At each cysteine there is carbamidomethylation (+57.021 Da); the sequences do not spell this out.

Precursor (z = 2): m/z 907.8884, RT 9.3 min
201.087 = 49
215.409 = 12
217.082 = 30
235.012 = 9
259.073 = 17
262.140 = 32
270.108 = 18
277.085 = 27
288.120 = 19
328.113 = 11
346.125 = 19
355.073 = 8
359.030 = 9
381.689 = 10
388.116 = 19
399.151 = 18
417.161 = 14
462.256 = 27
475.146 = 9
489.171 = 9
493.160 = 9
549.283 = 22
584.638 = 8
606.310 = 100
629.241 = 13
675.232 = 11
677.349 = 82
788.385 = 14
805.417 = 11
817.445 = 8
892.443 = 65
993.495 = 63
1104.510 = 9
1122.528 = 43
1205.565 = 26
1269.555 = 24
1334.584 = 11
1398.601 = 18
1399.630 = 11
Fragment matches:
y_2 +DK: 262.140
y_3 +K(lac): 462.256
y_4 +S: 549.283
y_5 +G: 606.310
y_6 +A: 677.349
y_7 +Q: 805.417
y_8 +S: 892.443
y_9 +T: 993.495
y_10 +E: 1122.528
y_11 +M(ox): 1269.555
y_12 +E: 1398.601
b_2 +AE: 201.087
b_3 +S: 288.120
b_4 +E: 417.161
y_7-NH3: 788.385
y_10-H2O: 1104.510
y_11-CH4SO: 1205.565
b_3-H2O: 270.108
b_4-H2O: 399.151
b_6-CH4SO: 629.241
b_6-H2O: 675.232
internal ES: 217.082
internal EM(ox)-H2O: 259.073
internal EM(ox): 277.085
internal ESE-H2O: 328.113
internal ESE: 346.125
internal SEEM(ox): 493.160
Hits:
1. AESEEM(ox)ETSQAGSK(lac)DK 0.75

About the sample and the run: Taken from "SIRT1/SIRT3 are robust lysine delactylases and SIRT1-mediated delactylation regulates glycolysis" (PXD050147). Sample from Homo sapiens. Sample details: strain: HepG2; material: cells; health: hepatoblastoma; genotype: SIRT1 knockout; extract: lysine lactylation peptide enrichment (pan anti-Kla). The peptides result from digestion with trypsin. Data were collected with HCD fragmentation on Q Exactive HF.